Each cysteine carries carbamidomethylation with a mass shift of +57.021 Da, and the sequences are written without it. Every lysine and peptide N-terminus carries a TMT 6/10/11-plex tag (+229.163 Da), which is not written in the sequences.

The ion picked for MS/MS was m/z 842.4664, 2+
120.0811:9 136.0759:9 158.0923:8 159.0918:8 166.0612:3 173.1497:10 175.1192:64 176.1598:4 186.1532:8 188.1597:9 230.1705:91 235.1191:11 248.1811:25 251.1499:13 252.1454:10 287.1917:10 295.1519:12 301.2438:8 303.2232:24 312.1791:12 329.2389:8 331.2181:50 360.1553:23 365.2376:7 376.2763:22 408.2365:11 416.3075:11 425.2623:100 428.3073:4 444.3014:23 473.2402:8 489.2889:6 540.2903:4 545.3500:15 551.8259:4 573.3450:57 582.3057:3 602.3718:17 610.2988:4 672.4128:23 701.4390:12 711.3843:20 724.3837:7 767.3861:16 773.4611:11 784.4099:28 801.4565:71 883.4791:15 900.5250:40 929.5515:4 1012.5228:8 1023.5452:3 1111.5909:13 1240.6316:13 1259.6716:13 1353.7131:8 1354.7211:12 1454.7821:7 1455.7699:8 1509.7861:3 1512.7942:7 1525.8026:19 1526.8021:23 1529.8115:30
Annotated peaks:
175.1192 → y1
312.1791 → y2
425.2623 → y3
540.2903 → y4
784.4099 → y6
883.4791 → y7
1012.5228 → y8
1111.5909 → y9
1240.6316 → y10
1353.7131 → y11
331.2181 → b1
444.3014 → b2
573.3450 → b3
672.4128 → b4
801.4565 → b5
900.5250 → b6
1259.6716 → b9
158.0923 → y1-NH3
295.1519 → y2-NH3
408.2365 → y3-NH3
767.3861 → y6-NH3
303.2232 → a1
416.3075 → a2
545.3500 → a3
773.4611 → a5
251.1499 → internal LH
360.1553 → internal PFD
473.2402 → internal EVPF
610.2988 → internal PFDLH
120.0811 → immonium F
230.1705 → cleaved tag
1354.7211 → y11 isotope
First choice: TIEVEVPFDLHR
Estimated confidence: 0.99
Modified residues: only the fixed ones
Theoretical neutral mass: 1682.9195 Da
Precursor mass error: -0.7 ppm
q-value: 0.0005
Protein: Vigilin (HDLBP, Q00341)
Protein positions: 974-985
Observed mass: 1682.918 Da
Order not shown by the fragments: P7-F8

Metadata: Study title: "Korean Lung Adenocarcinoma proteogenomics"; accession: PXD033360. The specimen is from Homo sapiens. Conditions of this sample: material: lung tissue; clinical group: never-smoker lung adenocarcinoma without EGFR or ALK alteration; extract: tryptic peptides, high-pH reversed-phase fraction, global proteome; fraction: 12. Peptides were produced with trypsin as the protease. Fragment spectra were generated by HCD and measured on Q Exactive.